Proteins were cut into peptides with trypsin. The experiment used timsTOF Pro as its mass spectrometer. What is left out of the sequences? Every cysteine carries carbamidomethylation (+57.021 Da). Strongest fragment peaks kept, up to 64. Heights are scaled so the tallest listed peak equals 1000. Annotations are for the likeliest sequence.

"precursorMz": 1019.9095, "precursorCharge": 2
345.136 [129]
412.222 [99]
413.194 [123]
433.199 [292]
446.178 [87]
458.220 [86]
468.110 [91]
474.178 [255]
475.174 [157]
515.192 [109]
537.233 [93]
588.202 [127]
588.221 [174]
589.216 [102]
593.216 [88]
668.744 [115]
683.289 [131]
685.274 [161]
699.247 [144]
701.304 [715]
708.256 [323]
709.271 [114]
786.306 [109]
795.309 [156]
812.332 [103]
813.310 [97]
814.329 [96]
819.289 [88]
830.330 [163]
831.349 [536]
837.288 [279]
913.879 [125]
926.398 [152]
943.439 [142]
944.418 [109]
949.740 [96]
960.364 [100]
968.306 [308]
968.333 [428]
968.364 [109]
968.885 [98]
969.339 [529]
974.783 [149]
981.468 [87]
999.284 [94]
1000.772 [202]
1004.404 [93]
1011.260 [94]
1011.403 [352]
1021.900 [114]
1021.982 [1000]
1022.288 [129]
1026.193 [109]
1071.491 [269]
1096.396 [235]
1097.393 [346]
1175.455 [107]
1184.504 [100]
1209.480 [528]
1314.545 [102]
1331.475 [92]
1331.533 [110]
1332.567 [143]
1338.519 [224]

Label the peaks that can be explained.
[(701.304, "b6"), (1209.480, "y9"), (968.333, "y7"), (1011.403, "p-NH3++"), (708.256, "y5"), (433.199, "y3"), (837.288, "y6"), (1071.491, "b9"), (474.178, "b4"), (1096.396, "y8"), (1338.519, "y10"), (588.221, "b5"), (926.398, "b8-NH3"), (943.439, "b8"), (683.289, "b6-H2O"), (345.136, "b3"), (812.332, "b7-H2O"), (1314.545, "b11-NH3"), (1184.504, "b10-H2O"), (813.310, "b7-NH3"), (819.289, "y6-H2O")]

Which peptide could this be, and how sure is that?
NTEENLELQMEDCEER
Estimated probability: 99%
Lower-ranked matches: none close

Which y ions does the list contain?
y3, y5, y6, y7, y8, y9 and y10.

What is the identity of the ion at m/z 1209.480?
The ion y9 accounts for m/z 1209.480: the last 9 residues (LQMEDCEER), charge 1+.

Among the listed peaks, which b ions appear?
b3, b4, b5, b6, b8 and b9.

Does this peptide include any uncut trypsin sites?
Count: 0.